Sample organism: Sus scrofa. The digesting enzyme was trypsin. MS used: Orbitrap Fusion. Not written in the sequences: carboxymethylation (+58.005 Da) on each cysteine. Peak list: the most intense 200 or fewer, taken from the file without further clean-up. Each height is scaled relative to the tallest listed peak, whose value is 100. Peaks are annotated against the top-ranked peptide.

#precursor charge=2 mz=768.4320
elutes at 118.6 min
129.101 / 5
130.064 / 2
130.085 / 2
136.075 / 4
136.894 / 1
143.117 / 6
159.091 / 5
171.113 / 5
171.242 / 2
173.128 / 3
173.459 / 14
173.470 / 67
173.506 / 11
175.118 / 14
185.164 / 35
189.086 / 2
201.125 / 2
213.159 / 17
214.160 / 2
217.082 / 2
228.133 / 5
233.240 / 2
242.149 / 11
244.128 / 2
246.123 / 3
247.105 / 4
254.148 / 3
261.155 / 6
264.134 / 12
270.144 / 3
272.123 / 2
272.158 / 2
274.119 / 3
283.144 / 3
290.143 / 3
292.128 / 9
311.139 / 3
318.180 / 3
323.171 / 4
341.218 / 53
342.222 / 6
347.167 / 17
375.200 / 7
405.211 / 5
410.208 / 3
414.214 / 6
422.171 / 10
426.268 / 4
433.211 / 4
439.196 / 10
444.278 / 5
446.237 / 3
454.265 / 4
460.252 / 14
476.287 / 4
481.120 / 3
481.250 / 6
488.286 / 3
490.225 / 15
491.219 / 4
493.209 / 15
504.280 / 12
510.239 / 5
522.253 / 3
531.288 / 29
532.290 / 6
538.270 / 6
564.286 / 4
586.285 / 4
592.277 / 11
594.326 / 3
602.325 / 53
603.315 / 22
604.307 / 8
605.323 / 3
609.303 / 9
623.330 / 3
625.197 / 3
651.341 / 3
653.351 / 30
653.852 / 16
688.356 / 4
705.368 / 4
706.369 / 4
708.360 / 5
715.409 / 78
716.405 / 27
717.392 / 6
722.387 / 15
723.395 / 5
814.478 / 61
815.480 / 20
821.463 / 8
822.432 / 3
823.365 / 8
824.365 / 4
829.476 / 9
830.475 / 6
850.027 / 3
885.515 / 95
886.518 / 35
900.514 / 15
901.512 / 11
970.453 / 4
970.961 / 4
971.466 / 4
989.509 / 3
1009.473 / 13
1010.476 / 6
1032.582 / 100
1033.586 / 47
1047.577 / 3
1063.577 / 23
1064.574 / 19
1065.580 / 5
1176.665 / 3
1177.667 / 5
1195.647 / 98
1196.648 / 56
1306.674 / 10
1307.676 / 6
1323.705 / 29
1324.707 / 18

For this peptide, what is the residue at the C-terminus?
Arginine, written R.

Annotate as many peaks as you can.
| m/z | ion |
|---|---|
| 175.118 | y1 +R |
| 290.143 | y2 +D |
| 347.167 | y3 +G |
| 460.252 | y4 +I |
| 531.288 | y5 +A |
| 602.325 | y6 +A |
| 715.409 | y7 +I |
| 814.478 | y8 +V |
| 885.515 | y9 +A |
| 1032.582 | y10 +F |
| 1195.647 | y11 +Y |
| 1323.705 | y12 +Q |
| 213.159 | b2 +VI |
| 341.218 | b3 +Q |
| 504.280 | b4 +Y |
| 722.387 | b6 +FA |
| 821.463 | b7 +V |
| 1306.674 | y12-NH3 |
| 653.351 | y12-H2O++ |
| 185.164 | a2 |
| 476.287 | a4 |
| 143.117 | AV-CO internal |
| 171.113 | AV internal |
| 242.149 | IQ internal |
| 264.134 | QY-CO internal |
| 283.144 | YF-CO internal |
| 292.128 | QY internal |
| 311.139 | YF internal |
| 318.180 | FAV internal |
| 405.211 | IQY internal |
| 439.196 | QYF internal |
| 136.075 | imm(Y) |
| 214.160 | b2 M+1 |
| 342.222 | b3 M+1 |
| 532.290 | y5 M+1 |
| 653.852 | y12-H2O++ M+1 |
| 723.395 | b6 M+1 |
| 815.480 | y8 M+1 |
| 886.518 | y9 M+1 |
| 1033.586 | y10 M+1 |
| 1196.648 | y11 M+1 |
| 1307.676 | y12-NH3 M+1 |
| 1324.707 | y12 M+1 |

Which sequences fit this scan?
{"VIQYFAVIAAIGDR": "99%"}

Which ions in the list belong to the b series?
b2, b3, b4, b6 and b7.

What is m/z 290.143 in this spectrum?
At m/z 290.143 the ion is y2, which denotes the last 2 residues (DR), charge 1+.

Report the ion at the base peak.
What appears at m/z 1032.582 is y10, namely the last 10 residues (FAVIAAIGDR), charge 1+.